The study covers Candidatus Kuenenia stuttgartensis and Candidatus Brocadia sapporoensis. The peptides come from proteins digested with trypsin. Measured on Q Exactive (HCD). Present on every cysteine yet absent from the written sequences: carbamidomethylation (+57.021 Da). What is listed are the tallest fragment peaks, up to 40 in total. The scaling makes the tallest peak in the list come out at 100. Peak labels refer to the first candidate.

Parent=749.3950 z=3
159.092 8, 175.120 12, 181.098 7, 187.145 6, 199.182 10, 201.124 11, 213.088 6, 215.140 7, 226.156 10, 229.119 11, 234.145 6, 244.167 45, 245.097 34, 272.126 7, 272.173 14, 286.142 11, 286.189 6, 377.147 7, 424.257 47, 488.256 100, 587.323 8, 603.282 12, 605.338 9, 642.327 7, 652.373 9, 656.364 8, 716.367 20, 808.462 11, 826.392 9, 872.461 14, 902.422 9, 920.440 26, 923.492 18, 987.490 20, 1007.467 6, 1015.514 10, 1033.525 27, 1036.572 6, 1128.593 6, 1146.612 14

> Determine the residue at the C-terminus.
Lysine (K).

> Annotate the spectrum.
244.167 (y2 +PK), 488.256 (y4 +PM(+15.99)), 603.282 (y5 +D), 716.367 (y6 +L), 872.461 (y8 +GV), 987.490 (y9 +D), 605.338 (b5), 920.440 (b8 +AED), 1033.525 (b9 +L), 1146.612 (b10 +L), 226.156 (y2-H2O), 424.257 (y4-CH4SO), 652.373 (y6-CH4SO), 808.462 (y8-CH4SO), 923.492 (y9-CH4SO), 1036.572 (y10-CH4SO), 213.088 (b2-H2O), 587.323 (b5-H2O), 902.422 (b8-H2O), 1015.514 (b9-H2O), 1128.593 (b10-H2O), 201.124 (int DL-CO), 229.119 (int DL), 245.097 (int PM(+15.99)), 272.126 (int DGV), 286.142 (int IDG)

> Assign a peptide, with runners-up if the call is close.
ETFKVAEDLLIDGVLDPM(+15.99)PK (prob. 99%)